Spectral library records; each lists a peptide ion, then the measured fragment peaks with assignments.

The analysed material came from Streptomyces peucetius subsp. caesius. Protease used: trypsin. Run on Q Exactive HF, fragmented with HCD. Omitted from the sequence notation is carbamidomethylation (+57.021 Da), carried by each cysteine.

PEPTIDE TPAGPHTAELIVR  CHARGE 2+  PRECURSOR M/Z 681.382
[110.072, 44] [immonium H]  [120.081, 16]  [127.087, 16]
[129.103, 38]  [136.076, 18]  [171.113, 40] [a2]
[175.119, 82] [y1]  [199.108, 29] [b2]  [208.108, 18]
[225.743, 18]  [226.118, 17] [internal PAG]  [235.120, 35] [internal PH]
[252.134, 58] [b3-H2O]  [270.145, 18] [b3]  [292.140, 19] [internal GPH]
[460.770, 47] [y8-H2O 2+]  [469.777, 32] [y8 2+]  [500.358, 30] [y4]
[509.296, 25] [y9-H2O 2+]  [518.301, 32] [y9 2+]  [529.291, 16]
[537.806, 23] [y10-H2O 2+]  [543.268, 20] [b6-H2O]  [546.812, 69] [y10 2+]
[573.326, 20] [y11-H2O 2+]  [582.333, 52] [y11 2+]  [583.281, 96]
[630.858, 77] [y12 2+]  [659.373, 28]  [663.357, 18]
[672.384, 32]  [672.872, 28] [precursor-NH3 2+]  [700.438, 57] [y6]
[701.425, 22]  [801.484, 100] [y7]  [938.539, 29] [y8]
[1035.598, 53] [y9]  [1092.618, 71] [y10]  [1163.653, 48] [y11]
[1164.671, 29]
Assignment confidence: 99%

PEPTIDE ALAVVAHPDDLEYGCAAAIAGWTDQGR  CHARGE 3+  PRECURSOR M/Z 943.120
[198.088, 8]  [224.282, 8]  [232.140, 11] [y2]
[238.120, 8] [y4 2+]  [256.166, 18] [b3]  [289.097, 7] [internal GCA]
[290.114, 19]  [292.130, 19]  [303.110, 9] [internal CAA]
[320.125, 15]  [355.235, 8] [b4]  [360.199, 45] [y3]
[361.151, 6]  [381.123, 6] [internal YGC]  [475.225, 13] [y4]
[560.310, 7]  [576.275, 16] [y5]  [616.318, 9] [b12 2+]
[662.399, 14] [b7]  [688.375, 14]  [698.350, 6]
[726.360, 8] [b14 2+]  [760.870, 11]  [762.354, 25] [y6]
[796.386, 11]  [802.339, 7]  [819.375, 100] [y7]
[877.415, 6] [b17 2+]  [890.412, 89] [y8]  [989.505, 8] [b10]
[1003.496, 39] [y9]  [1074.531, 37] [y10]  [1102.580, 11] [b11]
[1145.570, 15] [y11]  [1216.602, 8] [y12]  [1231.632, 61] [b12]
[1394.703, 15] [b13]  [1395.681, 10]  [1451.717, 16] [b14]
[1498.699, 7]
Assignment confidence: 99%